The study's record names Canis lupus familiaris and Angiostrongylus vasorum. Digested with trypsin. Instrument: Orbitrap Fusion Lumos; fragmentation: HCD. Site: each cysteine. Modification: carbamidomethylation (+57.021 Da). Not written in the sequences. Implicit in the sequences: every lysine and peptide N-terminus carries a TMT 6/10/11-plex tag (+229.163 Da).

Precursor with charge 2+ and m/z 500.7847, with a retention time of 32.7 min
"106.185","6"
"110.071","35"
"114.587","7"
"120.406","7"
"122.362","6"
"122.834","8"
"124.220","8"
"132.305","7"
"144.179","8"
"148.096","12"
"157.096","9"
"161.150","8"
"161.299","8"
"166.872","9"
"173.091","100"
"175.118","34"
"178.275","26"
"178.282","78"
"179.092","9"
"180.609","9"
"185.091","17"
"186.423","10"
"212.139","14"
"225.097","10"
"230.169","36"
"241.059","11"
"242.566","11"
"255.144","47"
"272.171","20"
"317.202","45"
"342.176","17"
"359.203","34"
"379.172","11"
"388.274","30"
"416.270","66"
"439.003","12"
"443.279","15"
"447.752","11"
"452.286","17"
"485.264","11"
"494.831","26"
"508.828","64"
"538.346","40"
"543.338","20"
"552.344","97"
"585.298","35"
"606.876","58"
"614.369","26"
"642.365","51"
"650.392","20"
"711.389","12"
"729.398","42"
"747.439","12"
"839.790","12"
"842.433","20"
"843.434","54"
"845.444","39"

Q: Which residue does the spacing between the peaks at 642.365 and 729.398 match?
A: Spacing 87.033 -> serine (S), residue mass 87.032.

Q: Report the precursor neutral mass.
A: Subtract 1.00728 from the m/z and multiply the result by 2: 999.555 Da.

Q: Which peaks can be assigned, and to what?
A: {"175.118": "y(1)", "272.171": "y(2)", "359.203": "y(3)", "585.298": "y(5)", "317.202": "b(1)", "416.270": "b(2)", "642.365": "b(4)", "729.398": "b(5)", "255.144": "y(2)-NH3", "342.176": "y(3)-NH3", "711.389": "b(5)-H2O", "388.274": "a(2)", "614.369": "a(4)", "230.169": "whole tag"}

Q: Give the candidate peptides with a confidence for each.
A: SVPESPR
Est. probability: 0.95

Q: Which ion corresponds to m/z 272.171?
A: Peak at m/z 272.171, assigned y(2): the last 2 residues (PR), charge 1+.

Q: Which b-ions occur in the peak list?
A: b1, b2, b4 and b5.

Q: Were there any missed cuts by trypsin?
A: No, none.